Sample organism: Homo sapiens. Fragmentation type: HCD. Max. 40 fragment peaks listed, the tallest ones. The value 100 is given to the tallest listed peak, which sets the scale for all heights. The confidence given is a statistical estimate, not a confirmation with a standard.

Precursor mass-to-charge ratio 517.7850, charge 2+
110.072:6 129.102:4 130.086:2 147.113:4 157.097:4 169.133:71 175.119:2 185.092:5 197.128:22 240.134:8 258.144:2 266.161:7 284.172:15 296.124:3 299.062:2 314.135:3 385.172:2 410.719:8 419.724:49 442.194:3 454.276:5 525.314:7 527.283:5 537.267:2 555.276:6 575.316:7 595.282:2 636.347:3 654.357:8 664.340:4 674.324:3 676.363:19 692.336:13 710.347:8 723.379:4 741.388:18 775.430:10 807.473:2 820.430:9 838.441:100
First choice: PVPSEAGIHK
Match confidence: 99%
Molecular formula: C46H75N13O14 | Cleavages seen: 7 of 9 | Residues the ladder does not order: P1-V2, G7-I8
Matched peaks: {"838.441": "y8", "169.133": "a2", "419.724": "y8 2+", "197.128": "b2", "741.388": "y7", "284.172": "y2", "820.430": "y8-H2O", "410.719": "y8-H2O 2+", "654.357": "y6", "266.161": "y2-H2O", "525.314": "y5", "110.072": "imm H", "555.276": "int PSEAGI", "185.092": "int PS", "454.276": "y4", "723.379": "y7-H2O", "129.102": "y1-H2O", "147.113": "y1", "157.097": "int PS-CO", "442.194": "int PSEAG", "296.124": "int PSE-H2O", "636.347": "y6-H2O", "314.135": "int PSE", "385.172": "int PSEA", "130.086": "y1-NH3"}